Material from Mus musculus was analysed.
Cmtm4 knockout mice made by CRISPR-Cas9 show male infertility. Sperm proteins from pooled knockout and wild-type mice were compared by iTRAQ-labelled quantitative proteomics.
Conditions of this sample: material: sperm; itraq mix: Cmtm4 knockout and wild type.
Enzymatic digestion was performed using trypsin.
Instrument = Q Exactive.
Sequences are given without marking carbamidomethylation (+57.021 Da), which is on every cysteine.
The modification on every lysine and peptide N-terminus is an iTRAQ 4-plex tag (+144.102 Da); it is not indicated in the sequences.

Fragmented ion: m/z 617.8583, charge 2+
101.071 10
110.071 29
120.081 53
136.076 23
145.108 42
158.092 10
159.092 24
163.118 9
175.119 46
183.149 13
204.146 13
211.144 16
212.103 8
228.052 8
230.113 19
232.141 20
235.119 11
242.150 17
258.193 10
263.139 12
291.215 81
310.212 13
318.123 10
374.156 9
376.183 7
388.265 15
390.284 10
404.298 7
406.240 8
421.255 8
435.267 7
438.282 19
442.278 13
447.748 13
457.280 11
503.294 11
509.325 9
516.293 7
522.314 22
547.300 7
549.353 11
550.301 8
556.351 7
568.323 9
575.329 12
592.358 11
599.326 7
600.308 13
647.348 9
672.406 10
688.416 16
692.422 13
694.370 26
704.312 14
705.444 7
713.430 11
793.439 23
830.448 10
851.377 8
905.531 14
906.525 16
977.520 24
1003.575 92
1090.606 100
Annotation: y1 = 175.119 | y4 = 547.300 | y5 = 694.370 | y6 = 793.439 | y7 = 906.525 | y8 = 1003.575 | b1 = 232.141 | b3 = 442.278 | b5 = 688.416 | y1-NH3 = 158.092 | y2-NH3 = 318.123 | a1 = 204.146 | int. PLV = 310.212 | int. PLVF = 457.280 | int. PLVFV = 556.351 | immonium F = 120.081 | cleaved tag = 145.108
Plausible peptides:
1. SPLVFVLCR (confidence 99%)
Modifications: only the fixed ones
Share of listed intensity explained: 37%
Backbone bonds with an ion: 6 of 8